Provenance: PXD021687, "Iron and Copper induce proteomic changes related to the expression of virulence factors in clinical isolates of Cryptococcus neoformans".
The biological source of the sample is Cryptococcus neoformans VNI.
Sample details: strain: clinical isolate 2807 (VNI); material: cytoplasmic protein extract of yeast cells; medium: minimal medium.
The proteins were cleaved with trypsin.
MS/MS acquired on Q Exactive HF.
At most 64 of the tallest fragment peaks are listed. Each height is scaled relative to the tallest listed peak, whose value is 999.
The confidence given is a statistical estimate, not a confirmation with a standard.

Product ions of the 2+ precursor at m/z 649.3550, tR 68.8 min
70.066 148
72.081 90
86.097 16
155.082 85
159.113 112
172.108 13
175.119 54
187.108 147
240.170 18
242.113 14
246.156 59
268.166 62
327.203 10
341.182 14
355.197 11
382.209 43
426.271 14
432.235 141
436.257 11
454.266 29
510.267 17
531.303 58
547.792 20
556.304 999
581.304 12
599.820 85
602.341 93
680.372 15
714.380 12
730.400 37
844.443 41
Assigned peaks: 175.119 -> y(1) +R, 246.156 -> y(2) +A, 432.235 -> y(3) +W, 531.303 -> y(4) +V, 602.341 -> y(5) +A, 730.400 -> y(6) +Q, 844.443 -> y(7) +N, 556.304 -> y(10)(2+) +PGL, 599.820 -> y(11)(2+) +S, 187.108 -> b(2) +VS, 341.182 -> b(4) +PG, 454.266 -> b(5) +L, 547.792 -> y(10)-NH3(2+), 436.257 -> b(5)-H2O, 159.113 -> a(2), 426.271 -> a(5), 155.082 -> internal PG, 242.113 -> internal SPG, 268.166 -> internal PGL, 355.197 -> internal SPGL, 382.209 -> internal PGLN, 510.267 -> internal PGLNQ, 581.304 -> internal PGLNQA, 70.066 -> imm P, 72.081 -> imm V, 86.097 -> imm L/I
Proposed peptide: VSPGLNQAVWAR
ID confidence: 0.99
Formula: C58H92N18O16; Theoretical neutral mass: 1296.6939 Da; Mass error: +1.2 ppm; Bonds covered: 10 of 11; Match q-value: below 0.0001; Taxon: Cryptococcus neoformans; Precursor neutral mass: 1296.695 Da